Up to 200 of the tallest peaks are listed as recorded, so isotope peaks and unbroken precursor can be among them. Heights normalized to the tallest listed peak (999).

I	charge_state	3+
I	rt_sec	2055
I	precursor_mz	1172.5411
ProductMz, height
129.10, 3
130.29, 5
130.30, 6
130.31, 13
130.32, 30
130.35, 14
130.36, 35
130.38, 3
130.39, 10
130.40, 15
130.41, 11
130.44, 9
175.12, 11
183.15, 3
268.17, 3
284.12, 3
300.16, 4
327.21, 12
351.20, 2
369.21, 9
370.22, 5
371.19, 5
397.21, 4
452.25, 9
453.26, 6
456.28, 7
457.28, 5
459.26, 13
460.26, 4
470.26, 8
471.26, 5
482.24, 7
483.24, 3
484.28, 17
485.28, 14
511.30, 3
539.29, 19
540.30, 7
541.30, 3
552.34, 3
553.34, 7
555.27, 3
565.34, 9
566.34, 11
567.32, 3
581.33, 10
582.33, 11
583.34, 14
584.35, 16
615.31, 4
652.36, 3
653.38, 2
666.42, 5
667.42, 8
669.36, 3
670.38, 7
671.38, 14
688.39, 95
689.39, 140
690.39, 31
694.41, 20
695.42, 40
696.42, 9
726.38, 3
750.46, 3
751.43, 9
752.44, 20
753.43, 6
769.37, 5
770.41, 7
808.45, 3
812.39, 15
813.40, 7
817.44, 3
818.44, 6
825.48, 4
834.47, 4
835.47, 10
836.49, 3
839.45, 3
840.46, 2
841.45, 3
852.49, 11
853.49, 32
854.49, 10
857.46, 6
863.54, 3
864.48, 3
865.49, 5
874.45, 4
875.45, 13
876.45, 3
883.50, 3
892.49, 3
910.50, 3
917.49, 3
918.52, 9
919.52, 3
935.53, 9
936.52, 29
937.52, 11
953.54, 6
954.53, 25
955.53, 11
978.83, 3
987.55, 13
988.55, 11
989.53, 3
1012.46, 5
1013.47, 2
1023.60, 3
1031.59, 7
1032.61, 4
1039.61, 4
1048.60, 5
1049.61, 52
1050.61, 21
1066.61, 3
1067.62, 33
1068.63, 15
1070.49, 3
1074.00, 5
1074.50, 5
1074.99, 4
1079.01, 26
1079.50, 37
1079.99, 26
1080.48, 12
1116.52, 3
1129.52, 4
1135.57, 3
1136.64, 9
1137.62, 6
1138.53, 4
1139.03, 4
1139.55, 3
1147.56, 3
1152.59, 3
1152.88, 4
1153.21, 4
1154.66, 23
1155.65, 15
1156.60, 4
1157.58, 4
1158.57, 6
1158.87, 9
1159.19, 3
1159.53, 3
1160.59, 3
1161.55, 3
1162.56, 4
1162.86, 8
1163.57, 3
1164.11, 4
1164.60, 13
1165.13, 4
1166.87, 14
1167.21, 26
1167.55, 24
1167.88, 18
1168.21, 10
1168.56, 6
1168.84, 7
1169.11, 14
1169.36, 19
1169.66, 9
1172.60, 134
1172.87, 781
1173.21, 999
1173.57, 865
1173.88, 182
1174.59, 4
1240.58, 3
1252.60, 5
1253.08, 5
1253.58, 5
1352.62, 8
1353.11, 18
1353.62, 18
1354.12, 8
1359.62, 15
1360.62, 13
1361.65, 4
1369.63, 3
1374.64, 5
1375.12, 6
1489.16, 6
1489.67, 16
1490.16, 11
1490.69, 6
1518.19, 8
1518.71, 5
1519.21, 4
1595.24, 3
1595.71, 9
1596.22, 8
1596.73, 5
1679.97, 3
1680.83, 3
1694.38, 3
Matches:
1. IGRPDASDAEVEEAGRMSAVDSFINETGEGYSR 90%
Molecular formula: C145H227N43O57S
Precursor error: +3.1 ppm
Cleavages seen: 10 of 32
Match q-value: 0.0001
Source protein: ABC transporter related (Amuc_0157, B2ULV7)
Protein positions: 465-497
Order not fixed by the main ion series: I1-R3, P4-D5, A6-D8, A9-E10, V11-E12, A14-D21, S22-I24, N25-E29, G30-S32
Fragment annotation: [(175.12, "y1"), (327.21, "b3"), (482.24, "y4"), (483.24, "y4+i"), (511.30, "a5"), (539.29, "b5"), (540.30, "b5+i"), (541.30, "b5+2i"), (812.39, "b8"), (1012.46, "b10"), (1013.47, "b10+i"), (1070.49, "b21-NH3^2"), (1074.00, "y20^2"), (1074.50, "y20^2+i"), (1079.01, "b21^2"), (1129.52, "y21-H2O^2"), (1166.87, "p-NH3^3"), (1167.21, "p-NH3^3+i"), (1167.55, "p-NH3^3+2i"), (1167.88, "p-NH3^3+3i"), (1240.58, "b12"), (1252.60, "b24^2"), (1352.62, "y25^2"), (1353.11, "y25^2+i"), (1353.62, "y25^2+2i"), (1354.12, "y25^2+3i"), (1359.62, "y12"), (1360.62, "y12+i"), (1369.63, "b13"), (1489.16, "y28^2"), (1489.67, "y28^2+i")]

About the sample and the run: Biological source: Akkermansia muciniphila ATCC BAA-835. Sample conditions: strain: MucT (ATCC BAA-835); material: cells; medium: basal medium; treatment: vehicle control; time: 12 h. Protease used: trypsin. Acquisition: HCD on Orbitrap Exploris 480.